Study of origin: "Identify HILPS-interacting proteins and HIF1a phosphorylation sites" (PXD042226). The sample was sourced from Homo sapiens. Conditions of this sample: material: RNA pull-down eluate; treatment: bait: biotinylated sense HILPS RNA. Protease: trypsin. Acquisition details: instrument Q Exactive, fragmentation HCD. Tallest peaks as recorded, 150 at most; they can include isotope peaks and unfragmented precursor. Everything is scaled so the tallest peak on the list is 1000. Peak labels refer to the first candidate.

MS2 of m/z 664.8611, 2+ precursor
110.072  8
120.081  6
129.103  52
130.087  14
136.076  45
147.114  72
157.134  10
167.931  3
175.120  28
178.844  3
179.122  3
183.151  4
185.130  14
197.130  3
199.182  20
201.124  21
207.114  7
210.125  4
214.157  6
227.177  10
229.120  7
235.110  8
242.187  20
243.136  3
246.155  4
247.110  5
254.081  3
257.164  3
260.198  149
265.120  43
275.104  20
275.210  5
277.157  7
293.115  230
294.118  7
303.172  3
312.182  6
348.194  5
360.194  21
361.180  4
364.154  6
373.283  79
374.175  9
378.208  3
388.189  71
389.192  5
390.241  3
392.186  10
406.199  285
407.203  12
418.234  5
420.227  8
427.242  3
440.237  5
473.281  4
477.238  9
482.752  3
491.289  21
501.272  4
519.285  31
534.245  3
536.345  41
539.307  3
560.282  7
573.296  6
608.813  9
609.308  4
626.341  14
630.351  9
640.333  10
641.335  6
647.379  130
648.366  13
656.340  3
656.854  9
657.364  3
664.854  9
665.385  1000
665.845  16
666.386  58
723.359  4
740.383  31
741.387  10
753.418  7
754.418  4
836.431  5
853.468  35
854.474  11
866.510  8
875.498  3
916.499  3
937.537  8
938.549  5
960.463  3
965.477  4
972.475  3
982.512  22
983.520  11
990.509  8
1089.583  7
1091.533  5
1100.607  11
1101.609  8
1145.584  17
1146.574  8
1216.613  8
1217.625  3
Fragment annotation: 129.103 y1-H2O, 130.087 y1-NH3, 136.076 Imm-Y, 147.114 y1, 201.124 a2, 229.120 b2, 275.210 y2, 374.175 b3-H2O, 390.241 y3, 392.186 b3, 640.333 y5, 641.335 y5 13C, 656.340 precursor-NH3++, 753.418 y6, 754.418 y6 13C, 866.510 y7, 937.537 y8, 938.549 y8 13C, 1100.607 y9, 1101.609 y9 13C
Possible peptides:
1. EVYALLYSDKK, 0.90
Chemical formula: C62H97N13O19
Error: +4.0 ppm
Bond coverage: 8 of 10
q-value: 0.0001
Source protein: DNA methyltransferase 1-associated protein 1 (DMAP1, Q9NPF5)
Position in protein: 56-66
Organism: Homo sapiens
Residues whose order the peaks leave open: E1-V2, Y7-S8